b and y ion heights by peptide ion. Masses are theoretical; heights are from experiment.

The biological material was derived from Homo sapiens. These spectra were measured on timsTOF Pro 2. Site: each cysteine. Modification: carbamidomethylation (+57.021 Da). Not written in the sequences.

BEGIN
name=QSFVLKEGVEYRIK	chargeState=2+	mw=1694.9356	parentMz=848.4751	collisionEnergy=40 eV
#mz,relative abundance,Ion
363.17,826,b3
462.23,578,b4
575.32,883,b5
579.36,157,y4
832.46,809,b7
864.49,462,y7
993.54,405,y8
1121.63,999,y9
END

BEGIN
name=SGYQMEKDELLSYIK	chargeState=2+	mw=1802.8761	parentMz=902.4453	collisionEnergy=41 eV
#mz,relative abundance,Ion
260.20,561,y2
423.26,999,y3
436.18,991,b4
510.29,801,y4
567.22,512,b5
696.27,917,b6
865.50,413,y7
939.39,429,b8
980.53,834,y8
1108.62,83,y9
1237.67,165,y10
1294.60,405,b11
END

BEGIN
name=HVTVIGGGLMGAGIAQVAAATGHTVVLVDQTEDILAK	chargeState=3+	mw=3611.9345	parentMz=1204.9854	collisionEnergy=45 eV
#mz,relative abundance,Ion
437.25,928,b4
550.33,560,b5
559.34,754,y5
834.48,795,b9
965.52,632,b10
1022.55,632,b11
1035.55,999,b23^2
1093.58,693,b12
1175.63,612,y23^2
1244.67,866,y11
1260.69,418,y25^2
1324.72,938,y27^2
END

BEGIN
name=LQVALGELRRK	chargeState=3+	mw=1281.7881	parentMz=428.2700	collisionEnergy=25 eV
#mz,relative abundance,Ion
303.21,458,y2
436.28,571,y7^2
471.80,714,y8^2
521.33,999,y9^2
582.36,333,b6
585.36,238,y10^2
758.46,523,y6
END

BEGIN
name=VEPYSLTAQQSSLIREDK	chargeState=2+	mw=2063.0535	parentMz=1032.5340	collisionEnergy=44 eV
#mz,relative abundance,Ion
547.28,768,y4
790.40,608,b7
860.48,999,y7
947.52,496,y8
1117.55,705,b10
1203.63,461,y10
1375.72,587,y12
1488.80,314,y13
END

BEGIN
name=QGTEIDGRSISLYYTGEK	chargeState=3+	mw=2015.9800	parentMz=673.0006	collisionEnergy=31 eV
#mz,relative abundance,Ion
276.16,91,y2
287.14,77,b3
299.15,104,y5^2
333.18,61,y3
380.68,165,y6^2
416.18,153,b4
434.22,327,y4
437.22,123,y7^2
472.73,166,b9^2
480.74,227,y8^2
529.26,87,b5
529.27,68,b10^2
537.28,166,y9^2
572.78,165,b11^2
580.80,117,y10^2
597.29,582,y5
629.33,134,b12^2
644.29,165,b6
658.85,120,y11^2
687.36,247,y12^2
710.86,111,b13^2
744.87,999,y13^2
760.35,758,y6
792.39,124,b14^2
801.41,716,y14^2
857.41,39,b8
865.93,358,y15^2
871.42,79,b16^2
873.44,271,y7
916.46,420,y16^2
935.94,121,b17^2
944.44,40,b9
944.97,345,y17^2
960.47,739,y8
1057.53,127,b10
1073.55,77,y9
1160.58,68,y10
1257.64,24,b12
1420.71,92,b13
END

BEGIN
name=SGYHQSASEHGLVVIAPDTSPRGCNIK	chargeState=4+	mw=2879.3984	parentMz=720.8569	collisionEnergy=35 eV
#mz,relative abundance,Ion
260.20,163,y2
445.18,438,b4
474.20,354,b9^2
516.77,999,y9^2
534.27,127,y4
542.73,561,b10^2
571.24,545,b11^2
573.24,561,b5
622.81,529,y11^2
627.78,525,b12^2
658.32,514,y12^2
660.27,295,b6
677.31,529,b13^2
714.87,438,y13^2
726.85,569,b14^2
731.31,88,b7
764.40,505,y14^2
783.39,553,b15^2
813.94,541,y15^2
818.34,302,b8
818.91,569,b16^2
844.45,195,y7
870.48,314,y16^2
898.99,561,y17^2
931.48,187,y8
947.39,318,b9
1032.53,263,y9
1067.51,259,b21^2
1084.44,418,b10
1141.47,219,b11
1147.55,295,y10
1244.61,649,y11
1254.55,36,b12
1315.64,163,y12
END

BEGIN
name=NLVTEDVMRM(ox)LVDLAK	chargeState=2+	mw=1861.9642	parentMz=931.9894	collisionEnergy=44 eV
#mz,relative abundance,Ion
228.13,999,b2
446.26,977,y4
771.39,505,b7
961.55,889,y8
1058.53,637,b9
1205.57,209,b10
1306.69,417,y11
1318.65,790,b11
1532.74,230,b13
END

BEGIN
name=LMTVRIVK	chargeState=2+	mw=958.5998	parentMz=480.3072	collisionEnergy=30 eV
#mz,relative abundance,Ion
515.37,409,y4
601.35,351,b5
614.43,356,y5
714.43,317,b6
715.48,702,y6
813.50,556,b7
846.52,999,y7
END

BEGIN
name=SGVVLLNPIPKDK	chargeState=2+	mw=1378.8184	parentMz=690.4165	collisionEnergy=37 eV
#mz,relative abundance,Ion
343.20,313,b4
456.28,920,b5
487.29,999,y4
569.37,555,b6
697.42,450,y6
780.46,320,b8
811.47,313,y7
893.55,685,b9
924.55,568,y8
990.60,790,b10
1037.64,751,y9
1136.70,274,y10
END

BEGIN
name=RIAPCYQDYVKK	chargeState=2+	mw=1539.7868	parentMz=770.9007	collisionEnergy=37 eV
#mz,relative abundance,Ion
761.38,937,b6
889.43,418,b7
943.49,775,y7
1004.46,70,b8
1167.53,999,b9
1266.59,751,b10
END

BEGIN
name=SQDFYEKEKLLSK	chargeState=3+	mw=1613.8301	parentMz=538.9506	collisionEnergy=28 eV
#mz,relative abundance,Ion
347.23,592,y3
423.28,999,y7^2
569.33,835,y9^2
588.41,392,y5
642.86,757,y10^2
700.38,706,y11^2
717.45,357,y6
770.30,421,b6
845.55,307,y7
974.59,856,y8
1137.65,606,y9
END

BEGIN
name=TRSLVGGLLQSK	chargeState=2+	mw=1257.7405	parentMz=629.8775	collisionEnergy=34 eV
#mz,relative abundance,Ion
234.14,401,y2
258.16,675,b2
345.19,623,b3
362.20,999,y3
458.27,573,b4
475.29,675,y4
557.34,426,b5
588.37,420,y5
671.38,611,b7
702.41,675,y7
784.47,815,b8
801.48,490,y8
897.55,916,b9
1001.60,509,y10
1025.61,585,b10
1112.64,744,b11
END